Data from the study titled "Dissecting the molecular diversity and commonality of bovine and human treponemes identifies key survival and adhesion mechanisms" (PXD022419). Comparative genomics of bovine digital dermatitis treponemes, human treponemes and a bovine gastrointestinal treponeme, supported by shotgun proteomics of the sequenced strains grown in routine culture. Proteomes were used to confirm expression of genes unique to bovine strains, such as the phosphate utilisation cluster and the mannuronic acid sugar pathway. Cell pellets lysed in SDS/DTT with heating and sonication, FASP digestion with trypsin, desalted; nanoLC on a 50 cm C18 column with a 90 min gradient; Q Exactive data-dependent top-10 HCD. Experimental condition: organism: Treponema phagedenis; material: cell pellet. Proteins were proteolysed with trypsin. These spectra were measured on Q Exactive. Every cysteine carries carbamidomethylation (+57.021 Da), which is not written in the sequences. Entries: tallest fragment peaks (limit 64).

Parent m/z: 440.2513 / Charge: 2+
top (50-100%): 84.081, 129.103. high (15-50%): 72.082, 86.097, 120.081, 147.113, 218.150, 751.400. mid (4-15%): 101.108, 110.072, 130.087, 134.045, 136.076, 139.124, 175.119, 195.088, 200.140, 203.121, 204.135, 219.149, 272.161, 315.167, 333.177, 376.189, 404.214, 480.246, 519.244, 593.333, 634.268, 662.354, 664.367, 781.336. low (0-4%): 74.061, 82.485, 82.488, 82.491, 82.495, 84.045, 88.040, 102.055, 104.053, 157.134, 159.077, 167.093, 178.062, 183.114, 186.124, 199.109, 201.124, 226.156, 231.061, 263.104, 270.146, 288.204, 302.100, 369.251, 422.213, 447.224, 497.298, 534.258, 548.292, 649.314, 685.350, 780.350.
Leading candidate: KSALFDAK - 99%
Calculated monoisotopic mass: 878.4862 Da
Error: +2.1 ppm
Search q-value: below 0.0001
Stretches of unproven order: none
Peaks accounted for: 147.113 [y1], 218.150 [y2], 333.177 [y3], 480.246 [y4], 593.333 [y5], 664.367 [y6], 751.400 [y7], 662.354 [b6], 129.103 [y1-18], 130.087 [y1-17], 200.140 [y2-18], 201.124 [y2-17], 315.167 [y3-18], 199.109 [b2-17], 270.146 [b3-17], 101.108 [a1], 272.161 [internal SAL], 376.189 [internal LFD], 447.224 [internal ALFD], 84.081 [imm(K-17)], 86.097 [imm(L/I)], 88.040 [imm(D)], 120.081 [imm(F)]
Another precursor seems to contribute: VFDDAEGK [z=2] - 204.135 [y2], 404.214 [y4], 519.244 [y5], 634.268 [y6], 781.336 [y7]